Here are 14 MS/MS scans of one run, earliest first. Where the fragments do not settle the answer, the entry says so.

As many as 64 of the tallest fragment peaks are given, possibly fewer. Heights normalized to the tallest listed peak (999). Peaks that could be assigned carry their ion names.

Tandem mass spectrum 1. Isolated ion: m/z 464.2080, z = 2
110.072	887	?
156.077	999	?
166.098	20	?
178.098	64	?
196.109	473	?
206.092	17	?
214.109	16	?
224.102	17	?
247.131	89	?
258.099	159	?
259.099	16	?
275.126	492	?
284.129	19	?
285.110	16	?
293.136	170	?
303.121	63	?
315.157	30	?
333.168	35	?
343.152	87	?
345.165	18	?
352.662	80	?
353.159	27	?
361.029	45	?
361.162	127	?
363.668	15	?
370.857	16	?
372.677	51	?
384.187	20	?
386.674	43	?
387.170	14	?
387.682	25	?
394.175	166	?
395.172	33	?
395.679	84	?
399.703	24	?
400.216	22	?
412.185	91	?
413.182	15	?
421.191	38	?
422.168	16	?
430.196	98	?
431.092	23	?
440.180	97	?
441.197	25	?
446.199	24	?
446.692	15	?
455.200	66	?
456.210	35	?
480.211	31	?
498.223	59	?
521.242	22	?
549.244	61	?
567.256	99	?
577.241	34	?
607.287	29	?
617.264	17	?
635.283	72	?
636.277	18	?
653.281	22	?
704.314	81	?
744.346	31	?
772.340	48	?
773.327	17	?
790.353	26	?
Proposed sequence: unknown

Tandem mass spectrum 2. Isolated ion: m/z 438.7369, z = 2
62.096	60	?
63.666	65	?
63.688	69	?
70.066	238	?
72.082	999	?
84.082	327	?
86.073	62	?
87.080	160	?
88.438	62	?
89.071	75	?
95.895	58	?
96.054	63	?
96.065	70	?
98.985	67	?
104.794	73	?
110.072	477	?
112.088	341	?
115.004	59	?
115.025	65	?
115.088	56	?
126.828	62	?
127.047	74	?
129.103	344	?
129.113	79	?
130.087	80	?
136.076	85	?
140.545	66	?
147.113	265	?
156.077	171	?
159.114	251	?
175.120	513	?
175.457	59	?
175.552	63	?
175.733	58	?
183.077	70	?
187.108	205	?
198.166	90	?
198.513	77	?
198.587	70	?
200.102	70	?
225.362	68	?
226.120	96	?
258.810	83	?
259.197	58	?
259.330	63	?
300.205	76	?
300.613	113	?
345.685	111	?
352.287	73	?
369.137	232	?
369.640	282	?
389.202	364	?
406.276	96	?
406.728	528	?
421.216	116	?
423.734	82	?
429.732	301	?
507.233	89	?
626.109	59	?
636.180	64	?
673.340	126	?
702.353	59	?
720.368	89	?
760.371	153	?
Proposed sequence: unassigned

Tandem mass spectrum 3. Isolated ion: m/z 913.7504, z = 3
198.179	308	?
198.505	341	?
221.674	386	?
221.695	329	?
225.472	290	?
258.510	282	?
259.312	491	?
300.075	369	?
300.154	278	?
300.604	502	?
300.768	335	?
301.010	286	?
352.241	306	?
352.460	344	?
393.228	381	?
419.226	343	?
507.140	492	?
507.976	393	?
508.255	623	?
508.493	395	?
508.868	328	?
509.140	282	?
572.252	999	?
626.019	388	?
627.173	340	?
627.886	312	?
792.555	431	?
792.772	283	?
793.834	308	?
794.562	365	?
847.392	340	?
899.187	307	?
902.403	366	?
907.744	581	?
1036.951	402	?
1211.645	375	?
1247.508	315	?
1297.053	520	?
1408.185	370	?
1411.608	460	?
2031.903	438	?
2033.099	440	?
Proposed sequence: no confident match

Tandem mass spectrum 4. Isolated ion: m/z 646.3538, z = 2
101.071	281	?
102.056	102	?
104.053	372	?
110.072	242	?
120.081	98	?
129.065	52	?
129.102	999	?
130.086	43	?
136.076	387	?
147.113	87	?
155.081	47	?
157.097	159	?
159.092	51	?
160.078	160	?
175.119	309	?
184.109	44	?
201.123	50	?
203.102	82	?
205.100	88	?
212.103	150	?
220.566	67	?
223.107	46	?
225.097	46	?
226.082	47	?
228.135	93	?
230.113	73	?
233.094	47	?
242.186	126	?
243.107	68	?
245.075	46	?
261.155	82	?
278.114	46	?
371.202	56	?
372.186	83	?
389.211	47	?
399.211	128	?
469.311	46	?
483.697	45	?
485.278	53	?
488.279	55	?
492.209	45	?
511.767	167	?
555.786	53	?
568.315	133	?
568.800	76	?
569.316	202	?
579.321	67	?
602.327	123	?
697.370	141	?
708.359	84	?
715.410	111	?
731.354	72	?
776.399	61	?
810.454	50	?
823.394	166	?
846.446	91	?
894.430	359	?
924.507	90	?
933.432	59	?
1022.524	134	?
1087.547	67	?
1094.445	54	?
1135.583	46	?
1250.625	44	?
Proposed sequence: no reliable match
Several fragments fit a peptide of similar m/z: M(ox)SMKEVDEQMLNVQNK (3+), giving y1 147.113, y2 261.155, y4 488.279, y5 602.327, y6 715.410, y7 846.446, b9 1094.445

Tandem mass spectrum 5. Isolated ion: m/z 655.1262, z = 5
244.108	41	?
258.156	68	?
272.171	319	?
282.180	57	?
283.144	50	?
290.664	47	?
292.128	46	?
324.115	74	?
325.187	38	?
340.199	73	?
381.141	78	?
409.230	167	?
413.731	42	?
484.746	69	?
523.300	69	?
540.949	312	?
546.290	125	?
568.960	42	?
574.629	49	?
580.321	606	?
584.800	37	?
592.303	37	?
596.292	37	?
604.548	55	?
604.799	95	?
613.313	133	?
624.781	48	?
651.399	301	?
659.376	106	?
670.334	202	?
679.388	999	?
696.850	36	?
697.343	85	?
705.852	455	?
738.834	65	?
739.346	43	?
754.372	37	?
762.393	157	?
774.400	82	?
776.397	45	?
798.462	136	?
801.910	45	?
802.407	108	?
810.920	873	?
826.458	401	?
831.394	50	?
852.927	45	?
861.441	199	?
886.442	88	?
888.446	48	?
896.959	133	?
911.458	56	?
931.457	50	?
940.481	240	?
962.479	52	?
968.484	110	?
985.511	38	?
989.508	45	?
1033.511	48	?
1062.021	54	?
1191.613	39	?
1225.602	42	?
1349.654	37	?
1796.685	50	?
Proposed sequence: no reliable match

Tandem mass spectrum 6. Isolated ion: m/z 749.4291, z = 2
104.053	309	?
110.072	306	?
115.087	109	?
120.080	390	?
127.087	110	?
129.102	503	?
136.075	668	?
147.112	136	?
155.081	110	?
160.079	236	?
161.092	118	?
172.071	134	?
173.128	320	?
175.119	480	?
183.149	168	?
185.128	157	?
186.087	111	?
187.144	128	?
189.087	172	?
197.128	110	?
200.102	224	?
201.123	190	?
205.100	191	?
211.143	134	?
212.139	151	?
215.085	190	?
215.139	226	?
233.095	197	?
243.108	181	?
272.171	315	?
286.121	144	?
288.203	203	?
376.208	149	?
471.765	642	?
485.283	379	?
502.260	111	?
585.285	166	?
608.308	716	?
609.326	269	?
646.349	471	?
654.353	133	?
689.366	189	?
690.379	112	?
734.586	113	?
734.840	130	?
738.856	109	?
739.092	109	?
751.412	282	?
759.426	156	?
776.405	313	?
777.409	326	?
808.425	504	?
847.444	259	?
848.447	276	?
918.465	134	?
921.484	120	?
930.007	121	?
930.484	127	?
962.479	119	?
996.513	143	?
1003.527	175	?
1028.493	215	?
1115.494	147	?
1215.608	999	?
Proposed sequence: unidentified

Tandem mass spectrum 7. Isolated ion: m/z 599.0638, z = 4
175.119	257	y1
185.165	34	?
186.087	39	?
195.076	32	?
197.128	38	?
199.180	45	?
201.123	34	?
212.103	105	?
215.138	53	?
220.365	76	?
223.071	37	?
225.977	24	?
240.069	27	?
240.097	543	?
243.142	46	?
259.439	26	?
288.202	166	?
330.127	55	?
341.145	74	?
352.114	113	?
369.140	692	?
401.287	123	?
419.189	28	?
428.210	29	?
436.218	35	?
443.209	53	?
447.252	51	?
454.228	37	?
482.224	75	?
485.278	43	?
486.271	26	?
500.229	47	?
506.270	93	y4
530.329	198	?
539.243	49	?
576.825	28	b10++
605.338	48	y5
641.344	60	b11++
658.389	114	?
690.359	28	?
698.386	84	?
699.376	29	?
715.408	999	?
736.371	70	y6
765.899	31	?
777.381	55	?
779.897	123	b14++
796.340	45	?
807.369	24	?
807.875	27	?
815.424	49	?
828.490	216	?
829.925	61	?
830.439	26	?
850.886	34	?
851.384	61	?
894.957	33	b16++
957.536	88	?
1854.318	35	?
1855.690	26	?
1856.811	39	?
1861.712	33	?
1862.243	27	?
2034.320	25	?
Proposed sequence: RGQVLREIAEEYGGVMVSFPR - 90%

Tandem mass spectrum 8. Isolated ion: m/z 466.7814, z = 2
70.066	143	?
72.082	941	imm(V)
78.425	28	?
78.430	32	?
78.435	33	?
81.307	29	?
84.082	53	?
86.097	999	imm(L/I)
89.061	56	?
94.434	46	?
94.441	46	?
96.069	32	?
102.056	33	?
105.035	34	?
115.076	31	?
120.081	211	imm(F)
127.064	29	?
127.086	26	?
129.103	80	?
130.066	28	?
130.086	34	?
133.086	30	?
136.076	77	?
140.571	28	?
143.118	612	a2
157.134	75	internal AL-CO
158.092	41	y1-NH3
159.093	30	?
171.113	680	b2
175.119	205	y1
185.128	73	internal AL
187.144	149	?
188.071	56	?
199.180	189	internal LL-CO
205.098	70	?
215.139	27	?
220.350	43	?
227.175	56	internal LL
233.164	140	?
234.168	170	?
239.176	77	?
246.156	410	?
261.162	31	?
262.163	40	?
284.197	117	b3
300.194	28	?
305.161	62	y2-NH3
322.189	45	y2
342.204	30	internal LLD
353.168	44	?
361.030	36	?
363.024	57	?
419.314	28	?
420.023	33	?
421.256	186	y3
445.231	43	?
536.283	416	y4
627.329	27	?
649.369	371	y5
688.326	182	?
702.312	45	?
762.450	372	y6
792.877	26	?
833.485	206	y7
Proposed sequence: VALLDVFR - 98%

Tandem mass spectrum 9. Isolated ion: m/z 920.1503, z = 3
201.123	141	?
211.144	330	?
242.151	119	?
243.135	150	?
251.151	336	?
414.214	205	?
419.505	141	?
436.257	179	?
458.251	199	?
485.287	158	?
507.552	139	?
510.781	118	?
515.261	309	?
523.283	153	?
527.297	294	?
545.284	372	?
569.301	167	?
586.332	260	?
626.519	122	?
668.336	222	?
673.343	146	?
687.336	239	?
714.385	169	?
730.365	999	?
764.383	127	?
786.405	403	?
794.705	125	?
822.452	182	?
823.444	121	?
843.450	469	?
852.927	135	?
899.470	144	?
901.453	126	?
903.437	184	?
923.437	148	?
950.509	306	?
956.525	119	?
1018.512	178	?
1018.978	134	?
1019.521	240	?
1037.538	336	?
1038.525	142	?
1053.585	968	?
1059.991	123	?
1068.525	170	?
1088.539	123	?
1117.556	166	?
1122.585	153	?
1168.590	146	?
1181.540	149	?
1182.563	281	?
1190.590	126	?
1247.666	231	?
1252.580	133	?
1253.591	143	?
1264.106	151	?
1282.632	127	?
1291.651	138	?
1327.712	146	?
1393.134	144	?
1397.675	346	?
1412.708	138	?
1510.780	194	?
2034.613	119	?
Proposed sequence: unassigned

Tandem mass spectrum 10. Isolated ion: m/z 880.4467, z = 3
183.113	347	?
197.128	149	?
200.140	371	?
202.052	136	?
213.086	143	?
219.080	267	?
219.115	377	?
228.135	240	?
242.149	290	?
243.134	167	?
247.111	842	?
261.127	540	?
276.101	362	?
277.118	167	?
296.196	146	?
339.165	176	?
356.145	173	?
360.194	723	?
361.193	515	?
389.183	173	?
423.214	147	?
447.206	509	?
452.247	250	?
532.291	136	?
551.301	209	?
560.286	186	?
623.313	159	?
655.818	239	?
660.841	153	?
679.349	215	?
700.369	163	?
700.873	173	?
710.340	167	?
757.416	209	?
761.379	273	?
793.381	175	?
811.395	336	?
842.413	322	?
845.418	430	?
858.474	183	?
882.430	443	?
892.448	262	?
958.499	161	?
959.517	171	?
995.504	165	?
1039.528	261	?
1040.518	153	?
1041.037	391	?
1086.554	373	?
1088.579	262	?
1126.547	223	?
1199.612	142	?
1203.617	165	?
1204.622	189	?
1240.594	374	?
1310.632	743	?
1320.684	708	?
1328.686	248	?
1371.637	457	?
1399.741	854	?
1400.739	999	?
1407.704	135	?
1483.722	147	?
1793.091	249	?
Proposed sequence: unidentified

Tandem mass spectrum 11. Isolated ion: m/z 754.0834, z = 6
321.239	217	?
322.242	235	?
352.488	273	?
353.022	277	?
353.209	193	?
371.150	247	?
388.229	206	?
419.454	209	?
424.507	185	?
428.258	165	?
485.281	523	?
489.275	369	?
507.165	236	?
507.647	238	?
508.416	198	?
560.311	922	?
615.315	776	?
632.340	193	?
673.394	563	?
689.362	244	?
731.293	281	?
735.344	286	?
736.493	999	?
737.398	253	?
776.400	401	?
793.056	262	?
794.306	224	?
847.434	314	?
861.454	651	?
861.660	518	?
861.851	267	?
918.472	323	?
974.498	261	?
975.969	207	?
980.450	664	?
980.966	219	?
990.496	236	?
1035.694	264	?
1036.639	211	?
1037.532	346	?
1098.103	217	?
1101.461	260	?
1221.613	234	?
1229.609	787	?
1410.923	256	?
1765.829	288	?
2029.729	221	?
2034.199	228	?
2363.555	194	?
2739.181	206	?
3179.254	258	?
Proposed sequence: unknown

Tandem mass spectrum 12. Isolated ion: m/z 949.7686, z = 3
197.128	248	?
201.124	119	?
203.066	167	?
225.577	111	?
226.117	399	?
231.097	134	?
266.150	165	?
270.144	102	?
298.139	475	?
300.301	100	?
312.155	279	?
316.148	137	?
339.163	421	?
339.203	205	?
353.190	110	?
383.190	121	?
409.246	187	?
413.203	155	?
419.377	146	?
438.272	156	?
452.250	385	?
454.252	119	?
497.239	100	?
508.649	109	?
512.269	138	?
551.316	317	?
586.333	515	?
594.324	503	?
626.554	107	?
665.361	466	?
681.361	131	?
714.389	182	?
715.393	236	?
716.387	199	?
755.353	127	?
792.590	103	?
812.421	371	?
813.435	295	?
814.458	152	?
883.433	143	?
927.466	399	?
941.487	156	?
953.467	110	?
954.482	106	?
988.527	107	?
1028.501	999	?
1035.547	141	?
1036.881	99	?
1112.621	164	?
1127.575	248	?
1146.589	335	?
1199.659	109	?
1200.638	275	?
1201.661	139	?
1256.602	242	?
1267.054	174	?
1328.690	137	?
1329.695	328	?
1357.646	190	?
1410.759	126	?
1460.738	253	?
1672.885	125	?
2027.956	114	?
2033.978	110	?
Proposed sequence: no peptide assigned

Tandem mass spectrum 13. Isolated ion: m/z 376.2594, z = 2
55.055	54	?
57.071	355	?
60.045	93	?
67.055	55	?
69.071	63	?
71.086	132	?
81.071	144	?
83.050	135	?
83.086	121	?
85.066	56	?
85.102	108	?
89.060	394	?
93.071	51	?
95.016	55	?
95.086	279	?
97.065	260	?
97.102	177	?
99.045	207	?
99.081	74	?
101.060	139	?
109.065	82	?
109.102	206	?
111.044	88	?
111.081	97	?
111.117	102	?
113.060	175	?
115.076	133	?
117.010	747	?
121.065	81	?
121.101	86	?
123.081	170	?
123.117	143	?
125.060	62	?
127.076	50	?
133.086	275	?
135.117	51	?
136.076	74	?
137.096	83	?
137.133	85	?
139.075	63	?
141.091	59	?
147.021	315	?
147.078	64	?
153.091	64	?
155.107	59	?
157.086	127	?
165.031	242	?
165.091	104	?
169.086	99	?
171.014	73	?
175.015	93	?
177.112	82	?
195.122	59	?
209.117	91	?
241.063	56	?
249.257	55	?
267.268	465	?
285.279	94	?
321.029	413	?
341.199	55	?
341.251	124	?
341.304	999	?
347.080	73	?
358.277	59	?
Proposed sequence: unknown

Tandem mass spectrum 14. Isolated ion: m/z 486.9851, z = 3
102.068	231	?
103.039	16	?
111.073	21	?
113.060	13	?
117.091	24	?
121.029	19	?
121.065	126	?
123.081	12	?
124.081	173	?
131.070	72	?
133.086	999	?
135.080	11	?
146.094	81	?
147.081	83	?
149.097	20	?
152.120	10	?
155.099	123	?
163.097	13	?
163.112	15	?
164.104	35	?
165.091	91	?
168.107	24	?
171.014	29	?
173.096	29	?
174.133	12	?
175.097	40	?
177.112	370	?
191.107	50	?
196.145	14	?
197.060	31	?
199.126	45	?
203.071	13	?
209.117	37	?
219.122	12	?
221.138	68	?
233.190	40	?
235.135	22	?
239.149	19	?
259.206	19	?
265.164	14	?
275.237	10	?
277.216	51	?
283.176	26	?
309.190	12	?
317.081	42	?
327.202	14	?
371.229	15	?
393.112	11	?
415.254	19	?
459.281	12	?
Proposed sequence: unknown

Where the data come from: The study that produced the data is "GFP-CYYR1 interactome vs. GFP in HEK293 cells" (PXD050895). The sample was obtained from Homo sapiens. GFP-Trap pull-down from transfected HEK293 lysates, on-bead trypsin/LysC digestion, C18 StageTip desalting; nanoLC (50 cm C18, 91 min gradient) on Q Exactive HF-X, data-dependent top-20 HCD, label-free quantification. Proteins were digested with trypsin. Instrument: Q Exactive HF-X; fragmentation: HCD.